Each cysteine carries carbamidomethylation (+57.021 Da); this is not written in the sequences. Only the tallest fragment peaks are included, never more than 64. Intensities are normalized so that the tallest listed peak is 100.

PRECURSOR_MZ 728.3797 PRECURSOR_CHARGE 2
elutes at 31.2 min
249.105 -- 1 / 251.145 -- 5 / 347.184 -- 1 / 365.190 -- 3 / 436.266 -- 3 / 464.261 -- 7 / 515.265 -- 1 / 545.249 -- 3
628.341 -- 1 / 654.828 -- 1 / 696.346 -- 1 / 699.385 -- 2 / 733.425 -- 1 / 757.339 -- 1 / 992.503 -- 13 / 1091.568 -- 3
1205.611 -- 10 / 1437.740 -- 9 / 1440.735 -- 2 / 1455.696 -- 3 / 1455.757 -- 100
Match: HLNVPSIYVERE (0.90)
Modified residues: none
Precursor mass error: -4.8 ppm
Intensity explained: 81%
Bonds covered: 3 of 11
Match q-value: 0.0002
Organism: Caulobacter vibrioides
Specificity: one end was not made by the enzyme
Order not shown by the fragments: H1-L2, P5-E12
Assignments: 1455.757 precursor | 992.503 y(8) | 1205.611 y(10) | 464.261 b(4) | 365.190 b(3) | 1091.568 y(9) | 436.266 a(4) | 347.184 b(3)-H2O

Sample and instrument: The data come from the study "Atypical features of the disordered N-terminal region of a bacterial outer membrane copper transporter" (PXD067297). The sample originates from Caulobacter vibrioides NA1000. Recorded for this sample: strain: NA1000; medium: PYE. Proteolysis was carried out with trypsin. Spectra were acquired on timsTOF Pro.